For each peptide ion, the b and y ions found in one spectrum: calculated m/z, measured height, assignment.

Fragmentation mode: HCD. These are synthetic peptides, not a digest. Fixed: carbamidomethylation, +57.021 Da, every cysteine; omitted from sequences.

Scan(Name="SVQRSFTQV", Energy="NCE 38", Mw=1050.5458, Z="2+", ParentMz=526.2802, ions=[(705.368, 100, "b6"), (865.453, 93, "y7"), (187.108, 88, "b2"), (471.267, 77, "b4"), (806.416, 75, "b7"), (558.299, 75, "b5"), (118.086, 67, "y1"), (934.474, 38, "b8"), (737.394, 27, "y6"), (246.145, 25, "y2"), (315.166, 17, "b3"), (347.193, 7, "y3"), (403.711, 5, "b7^2"), (279.653, 4, "b5^2"), (353.188, 3, "b6^2"), (236.137, 1, "b4^2"), (467.741, 1, "b8^2"), (494.261, 1, "y4")])

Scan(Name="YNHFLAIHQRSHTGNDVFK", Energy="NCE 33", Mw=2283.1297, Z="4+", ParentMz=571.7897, ions=[(147.113, 100, "y1"), (294.181, 65, "y2"), (631.303, 65, "b16^3"), (713.349, 53, "b18^3"), (713.353, 53, "y12^2"), (669.682, 44, "y17^3"), (805.413, 35, "y14^2"), (415.172, 32, "b3"), (746.362, 31, "b6"), (861.955, 28, "y15^2"), (644.823, 28, "y11^2"), (393.250, 27, "y3"), (679.341, 25, "y6"), (475.904, 23, "y12^3"), (780.389, 21, "y7"), (675.325, 18, "b5"), (935.490, 17, "y16^2"), (946.451, 17, "b16^2"), (278.114, 11, "b2"), (769.895, 9, "y13^2"), (664.326, 9, "b17^3"), (707.696, 8, "y18^3"), (622.320, 7, "y5"), (562.241, 7, "b4"), (623.995, 7, "y16^3"), (498.756, 6, "b8^2"), (197.128, 5, "y3^2")])

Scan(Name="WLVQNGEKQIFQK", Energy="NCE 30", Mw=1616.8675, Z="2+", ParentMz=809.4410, ions=[(300.171, 100, "b2"), (659.859, 85, "y11^2"), (1091.584, 50, "y9"), (422.240, 40, "y3"), (1318.711, 35, "y11"), (1219.643, 34, "y10"), (977.541, 28, "y8"), (716.401, 28, "y12^2"), (610.325, 23, "y10^2"), (275.171, 20, "y2"), (399.239, 19, "b3"), (1196.642, 17, "b10"), (147.113, 17, "y1"), (1343.711, 14, "b11"), (535.324, 12, "y4"), (663.382, 11, "y5"), (1083.558, 9, "b9"), (527.298, 8, "b4"), (546.296, 3, "y9^2"), (920.520, 3, "y7"), (641.341, 3, "b5"), (598.825, 3, "b10^2"), (955.500, 3, "b8"), (1471.769, 2, "b12"), (542.283, 2, "b9^2"), (827.405, 2, "b7"), (1431.795, 2, "y12")])

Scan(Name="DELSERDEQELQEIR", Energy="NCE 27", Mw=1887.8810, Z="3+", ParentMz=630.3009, ions=[(822.913, 100, "y13^2"), (766.371, 98, "y12^2"), (245.077, 59, "b2"), (545.304, 28, "y4"), (658.388, 18, "y5"), (787.431, 15, "y6"), (722.855, 15, "y11^2"), (288.203, 9, "y2"), (417.246, 9, "y3"), (358.161, 9, "b3"), (1231.507, 8, "b10"), (175.119, 6, "y1"), (616.257, 6, "b10^2"), (974.406, 6, "b8"), (1102.465, 4, "b9"), (551.736, 4, "b9^2"), (915.489, 3, "y7"), (329.698, 3, "y5^2"), (730.337, 3, "b6"), (445.193, 2, "b4"), (487.707, 2, "b8^2"), (1344.591, 1, "b11"), (458.248, 1, "y7^2"), (845.364, 1, "b7"), (672.799, 1, "b11^2"), (273.156, 1, "y4^2")])